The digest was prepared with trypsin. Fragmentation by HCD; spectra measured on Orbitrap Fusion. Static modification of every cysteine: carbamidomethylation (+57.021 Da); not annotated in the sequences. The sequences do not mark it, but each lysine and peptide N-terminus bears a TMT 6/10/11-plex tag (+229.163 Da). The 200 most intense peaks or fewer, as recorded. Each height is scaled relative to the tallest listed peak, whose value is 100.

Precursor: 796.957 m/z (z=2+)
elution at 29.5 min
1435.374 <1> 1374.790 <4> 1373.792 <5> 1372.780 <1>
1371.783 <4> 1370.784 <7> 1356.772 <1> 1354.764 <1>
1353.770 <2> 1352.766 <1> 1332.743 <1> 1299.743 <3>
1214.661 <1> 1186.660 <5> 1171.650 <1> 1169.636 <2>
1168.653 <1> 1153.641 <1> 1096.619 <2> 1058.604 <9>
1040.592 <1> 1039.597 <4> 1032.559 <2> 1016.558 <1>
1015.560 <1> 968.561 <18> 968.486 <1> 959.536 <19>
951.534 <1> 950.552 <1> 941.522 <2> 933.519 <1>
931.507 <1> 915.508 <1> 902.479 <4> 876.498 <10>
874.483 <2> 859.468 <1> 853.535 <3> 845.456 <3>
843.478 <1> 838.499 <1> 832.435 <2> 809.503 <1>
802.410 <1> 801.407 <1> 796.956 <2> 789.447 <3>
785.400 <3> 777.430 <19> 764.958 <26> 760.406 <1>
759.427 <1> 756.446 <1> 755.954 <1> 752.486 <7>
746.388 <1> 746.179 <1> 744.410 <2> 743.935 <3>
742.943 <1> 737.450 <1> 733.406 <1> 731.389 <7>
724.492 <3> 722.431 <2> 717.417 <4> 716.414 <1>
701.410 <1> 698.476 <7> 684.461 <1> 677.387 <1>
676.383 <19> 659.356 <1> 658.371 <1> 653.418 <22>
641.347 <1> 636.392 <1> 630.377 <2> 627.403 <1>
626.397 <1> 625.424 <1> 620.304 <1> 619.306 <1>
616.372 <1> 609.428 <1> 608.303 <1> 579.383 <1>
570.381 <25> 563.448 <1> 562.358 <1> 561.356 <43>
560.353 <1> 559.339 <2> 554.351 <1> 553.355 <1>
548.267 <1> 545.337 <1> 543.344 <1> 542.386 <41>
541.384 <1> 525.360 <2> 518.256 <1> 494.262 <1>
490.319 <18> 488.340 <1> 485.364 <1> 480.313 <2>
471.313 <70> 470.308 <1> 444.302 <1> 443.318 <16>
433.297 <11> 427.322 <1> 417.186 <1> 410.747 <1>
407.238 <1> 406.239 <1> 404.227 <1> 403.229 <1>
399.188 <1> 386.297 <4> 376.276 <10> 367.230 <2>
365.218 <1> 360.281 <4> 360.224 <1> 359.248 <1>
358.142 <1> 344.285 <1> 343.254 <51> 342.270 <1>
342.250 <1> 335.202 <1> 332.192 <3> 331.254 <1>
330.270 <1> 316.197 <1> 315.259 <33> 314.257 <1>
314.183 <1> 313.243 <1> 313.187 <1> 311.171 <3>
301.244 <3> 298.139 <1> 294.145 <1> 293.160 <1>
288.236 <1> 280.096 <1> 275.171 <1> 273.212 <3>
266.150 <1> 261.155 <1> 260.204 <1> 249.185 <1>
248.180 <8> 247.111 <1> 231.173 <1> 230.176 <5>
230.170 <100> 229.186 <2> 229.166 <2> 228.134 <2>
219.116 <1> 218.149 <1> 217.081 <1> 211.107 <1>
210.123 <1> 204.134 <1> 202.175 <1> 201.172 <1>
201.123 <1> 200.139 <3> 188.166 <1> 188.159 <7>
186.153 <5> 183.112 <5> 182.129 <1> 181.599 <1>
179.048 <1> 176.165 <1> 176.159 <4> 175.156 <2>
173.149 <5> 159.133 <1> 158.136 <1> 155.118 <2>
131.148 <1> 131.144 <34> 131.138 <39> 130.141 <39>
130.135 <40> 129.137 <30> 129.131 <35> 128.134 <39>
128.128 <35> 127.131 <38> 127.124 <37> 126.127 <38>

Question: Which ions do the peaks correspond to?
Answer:
mz,ion
376.276,y1 +K
433.297,y2 +G
490.319,y3 +G
561.356,y4 +A
676.383,y5 +D
777.430,y6 +T
876.498,y7 +V
343.254,b1 +L
471.313,b2 +Q
570.381,b3 +V
717.417,b4 +M(ox)
1032.559,b7 +VTD
359.248,y1-NH3
543.344,y4-H2O
658.371,y5-H2O
659.356,y5-NH3
759.427,y6-H2O
760.406,y6-NH3
859.468,y7-NH3
959.536,y8-CH4SO
1058.604,y9-CH4SO
1186.660,y10-CH4SO
553.355,b3-NH3
653.418,b4-CH4SO
752.486,b5-CH4SO
853.535,b6-CH4SO
968.561,b7-CH4SO
1039.597,b8-CH4SO
1096.619,b9-CH4SO
1153.641,b10-CH4SO
315.259,a1
443.318,a2
542.386,a3
764.958,precursor-CH4SO^2
796.956,precursor^2
183.112,int(VT-H2O)
200.139,int(QV-CO)
201.123,int(VT)
217.081,int(TD)
219.116,int(VM(ox)-CO)
228.134,int(QV)
247.111,int(VM(ox))
230.170,whole tag
126.127,reporter ion
127.124,reporter ion
127.131,reporter ion
128.128,reporter ion
128.134,reporter ion
129.131,reporter ion
129.137,reporter ion
130.135,reporter ion
130.141,reporter ion
131.138,reporter ion
131.144,reporter ion
131.148,reporter ion
231.173,whole tag isotope
562.358,y4 isotope
677.387,y5 isotope
1040.592,b8-CH4SO isotope

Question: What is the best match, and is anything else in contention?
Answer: LQVM(ox)VTDAGGK (prob. 0.99)